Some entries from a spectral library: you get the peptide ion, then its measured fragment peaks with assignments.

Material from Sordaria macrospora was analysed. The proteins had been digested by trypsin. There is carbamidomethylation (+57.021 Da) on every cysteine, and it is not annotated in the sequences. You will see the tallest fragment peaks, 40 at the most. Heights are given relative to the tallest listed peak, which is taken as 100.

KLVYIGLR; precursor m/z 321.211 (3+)
345.224 100.00 (y3)
86.097 99.22 (immonium L/I)
84.081 35.38 (immonium K-NH3)
504.317 34.86 (b4)
136.076 30.81 (immonium Y)
175.119 29.22 (y1)
247.144 18.08
341.255 14.49 (b3)
458.308 12.74 (y4)
143.118 10.28 (internal-IG-CO)
476.321 9.23 (a4)
158.092 8.14 (y1-NH3)
310.188 8.08
323.243 8.06 (b3-H2O)
288.202 7.04 (y2)
137.132 6.64
486.307 5.58 (b4-H2O)
405.249 5.08
171.113 4.80 (internal-IG)
129.103 4.05
328.198 3.96 (y3-NH3)
183.149 3.62
72.082 3.11 (immonium V)
487.293 3.07 (b4-NH3)
225.159 2.90 (b2-NH3)
271.175 2.43 (y2-NH3)
213.160 2.34 (internal-LV)
214.191 2.30 (a2)
70.066 2.21
116.071 2.11
101.107 1.97 (a1)
324.227 1.81 (b3-NH3)
376.221 1.67 (internal-LVY)
242.186 1.66 (b2)
224.175 1.61 (b2-H2O)
377.252 1.59
197.165 1.42
197.005 1.38
313.262 1.33 (a3)
112.087 1.32 (immonium R-NH3)
Assignment confidence: confident

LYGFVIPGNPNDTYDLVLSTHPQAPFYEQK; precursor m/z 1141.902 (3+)
2731.262 100.00 (y24)
1107.550 37.04 (y9)
2463.161 31.96 (y21)
580.313 16.55 (b5)
811.398 13.88 (y6)
417.248 11.77 (internal-GFVI)
552.321 10.93
467.231 10.52 (internal-YGFV)
304.164 10.08 (internal-GFV)
1423.205 9.41
1545.792 8.33 (y13)
453.251 8.29 (a4)
481.242 8.21 (b4)
535.291 7.92
1432.695 7.60 (y12)
368.161 7.09 (internal-YGF)
1357.660 6.41 (y24-NH3²⁺)
974.396 6.36
1624.777 6.32
334.177 6.19 (b3)
595.243 5.86 (internal-PGNPND)
1358.130 5.85
530.333 5.83
277.154 5.57 (b2)
2634.216 5.55 (y23)
911.423 5.46
665.399 5.13 (a6)
269.124 5.13 (internal-PGN)
1186.529 5.11
1546.746 5.05
882.433 4.48 (y7)
1244.586 4.43 (y10)
1757.891 4.26 (y15)
439.232 4.25 (internal-LSTH)
249.159 4.24 (a2)
693.397 4.21 (b6)
2577.201 4.15 (y22)
1919.846 3.80
648.375 3.28
1872.905 3.26
Assignment confidence: confident

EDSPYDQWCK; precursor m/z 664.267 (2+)
498.716 100.00 (y7²⁺)
736.307 95.51 (y5)
996.424 95.36 (y7)
899.372 76.81 (y6)
307.143 53.17 (y2)
493.222 38.94 (y3)
227.066 34.74 (b2-H2O)
147.113 31.59 (y1)
245.076 31.40 (b2)
621.282 30.91 (y4)
233.128 30.25 (internal-PY-CO)
1083.459 27.95 (y8)
376.150 27.78 (internal-PYD)
604.254 26.00 (y4-NH3)
365.146 20.46
314.098 15.94 (b3-H2O)
130.086 15.75 (y1-NH3)
504.209 15.70 (internal-PYDQ)
199.071 15.31
542.232 13.94 (y8²⁺)
217.082 13.57 (a2)
157.097 12.92 (internal-SP-CO)
129.102 12.39 (y1-H2O)
411.150 12.30 (b4-H2O)
603.271 11.53 (y4-H2O)
136.076 11.49 (immonium Y)
185.092 11.03 (internal-SP)
533.226 10.61 (y8-H2O²⁺)
102.055 10.19 (a1)
261.123 10.10 (internal-PY)
393.136 9.94
286.102 9.58
181.061 8.62
347.116 8.26 (internal-WC)
444.278 7.79
244.092 7.75 (internal-DQ)
690.289 7.57 (internal-PYDQW)
383.154 7.28
914.505 7.14
546.222 7.08
Assignment confidence: confident

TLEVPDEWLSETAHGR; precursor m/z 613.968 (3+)
187.144 100.00 (a2)
757.359 69.14 (y7)
870.440 50.10 (y8)
215.139 40.82 (b2)
342.129 29.91 (internal-PDE)
699.326 26.54 (y12²⁺)
1056.526 26.00 (y9)
344.181 24.21 (b3)
213.087 17.32 (internal-PD)
528.208 13.68 (internal-PDEW)
541.287 12.87 (y5)
1397.640 11.65 (y12)
670.324 10.43 (y6)
201.124 10.06 (internal-LS)
1185.568 9.86 (y10)
1300.593 8.62 (y11)
369.200 7.89 (y3)
1379.621 7.21 (y12-H2O)
500.215 7.21
232.141 6.39 (y2)
641.290 5.89 (internal-PDEWL)
440.236 5.58 (y4)
159.091 4.69 (immonium W)
183.113 4.65 (internal-LS-H2O)
285.228 4.58
739.347 4.05 (y7-H2O)
243.134 3.84 (internal-LE)
1301.577 3.67
185.092 3.65 (internal-PD-CO)
175.118 3.55 (y1)
748.859 3.48 (y13²⁺)
1167.535 2.20
229.117 2.07 (internal-EV)
1398.672 2.05
314.133 1.92
169.133 1.88
316.130 1.74 (internal-EW)
1186.536 1.69
484.226 1.68
431.155 1.68 (internal-DEW)
Assignment confidence: confident

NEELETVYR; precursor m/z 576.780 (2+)
909.466 100.00 (y7)
780.425 95.65 (y6)
667.339 83.74 (y5)
244.092 57.03 (b2)
538.298 55.03 (y4)
216.097 45.73 (a2)
373.135 36.96 (b3)
1048.490 25.93
226.082 25.39 (b2-H2O)
891.458 22.44 (y7-H2O)
102.055 22.28 (immonium E)
175.119 21.39 (y1)
338.181 21.33 (y2)
88.039 21.31
86.097 17.47 (immonium L/I)
199.071 17.25
649.327 15.31 (y5-H2O)
437.252 12.73 (y3)
301.812 12.67
87.056 12.11 (a1)
956.596 11.13
197.128 10.65
356.107 9.86 (b3-NH3)
339.080 9.05
169.133 8.68
84.045 8.25 (immonium E-H2O)
321.154 8.23 (y2-NH3)
227.065 7.19 (b2-NH3)
857.515 7.12
181.061 7.12
303.176 6.58
110.071 6.13
744.429 6.13
185.056 6.01
243.134 5.44 (internal-EL)
382.160 4.93
296.196 4.86
157.061 4.40
314.097 4.34
198.088 4.13
Assignment confidence: confident